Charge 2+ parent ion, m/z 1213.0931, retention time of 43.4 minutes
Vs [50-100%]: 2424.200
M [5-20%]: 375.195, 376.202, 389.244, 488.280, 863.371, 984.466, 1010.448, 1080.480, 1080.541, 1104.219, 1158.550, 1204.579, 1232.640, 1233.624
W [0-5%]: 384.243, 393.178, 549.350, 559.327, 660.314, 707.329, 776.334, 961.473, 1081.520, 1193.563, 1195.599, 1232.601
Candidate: SSFASLC[+57.0215]QQALGPQDYLAIAER (probable, 90%)
PTMs: carbamidomethylation on C7
Chemical formula: C105H165N29O35S
Error: -1.1 ppm
Explained intensity: 20%
Bonds covered: 6 of 21
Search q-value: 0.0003
Source protein: Cell division protein ZapE (zapE, A0A0H3CC45)
Organism: Caulobacter vibrioides
Observed mass: 2424.172 Da
Residues the ladder does not order: S1-A4, S5-A10, G12-L17, A20-R22
Fragment matches:
375.195 → y3+
488.280 → y4+
559.327 → y5+
1232.640 → y11+
393.178 → b4+
1080.480 → b10+
1193.563 → b11+
863.371 → b8-H2O+
1204.579 → precursor-NH3++

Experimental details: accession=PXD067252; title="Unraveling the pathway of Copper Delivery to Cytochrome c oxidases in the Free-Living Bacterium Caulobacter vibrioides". This sample is of Caulobacter vibrioides NA1000 origin. Conditions of this sample: strain: NA1000; material: whole cells. The peptides come from proteins digested with trypsin. Instrument of acquisition: timsTOF Pro.